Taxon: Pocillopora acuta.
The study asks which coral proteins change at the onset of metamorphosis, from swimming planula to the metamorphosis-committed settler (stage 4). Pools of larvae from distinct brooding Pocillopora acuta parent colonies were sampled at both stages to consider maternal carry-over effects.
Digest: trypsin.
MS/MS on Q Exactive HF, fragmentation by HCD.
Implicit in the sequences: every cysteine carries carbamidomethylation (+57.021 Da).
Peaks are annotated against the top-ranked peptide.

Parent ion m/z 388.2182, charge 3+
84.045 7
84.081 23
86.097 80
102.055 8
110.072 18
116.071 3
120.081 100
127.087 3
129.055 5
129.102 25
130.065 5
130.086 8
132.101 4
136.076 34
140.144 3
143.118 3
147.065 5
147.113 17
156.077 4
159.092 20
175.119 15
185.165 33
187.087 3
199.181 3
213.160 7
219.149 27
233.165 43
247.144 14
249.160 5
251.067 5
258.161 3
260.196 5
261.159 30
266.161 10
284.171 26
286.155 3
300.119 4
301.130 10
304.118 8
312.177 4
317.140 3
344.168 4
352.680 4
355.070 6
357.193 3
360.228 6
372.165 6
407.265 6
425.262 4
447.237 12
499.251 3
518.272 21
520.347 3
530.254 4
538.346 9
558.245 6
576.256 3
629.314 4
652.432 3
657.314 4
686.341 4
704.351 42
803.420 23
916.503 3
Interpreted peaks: immonium F 120.081, immonium L/I 86.097, internal FL-CO 233.165, y5 704.351, immonium Y 136.076, internal LV-CO 185.165, internal FL 261.159, a2 219.149, y2 284.171, y1-H2O 129.102, y6 803.420, immonium K-NH3 84.081, y4 518.272, immonium W 159.092, immonium H 110.072, y1 147.113, b2 247.144, y3 447.237, internal YH 301.130, y2-H2O 266.161, y1-NH3 130.086, internal LV 213.160, internal WAYH 558.245, b3 360.228, internal AYH 372.165, y5++ 352.680, y5-NH3++ 344.168, y7 916.503, internal VW 286.155, internal VWA 357.193, internal VW-CO 258.161
Possible peptides:
- VFLVWAYHK: 0.99
Precursor mass error: -0.6 ppm; Matched intensity: 81%; Backbone bonds with an ion: 7 of 8; Precursor neutral mass: 1161.633 Da; Order taken from the database: V1-F2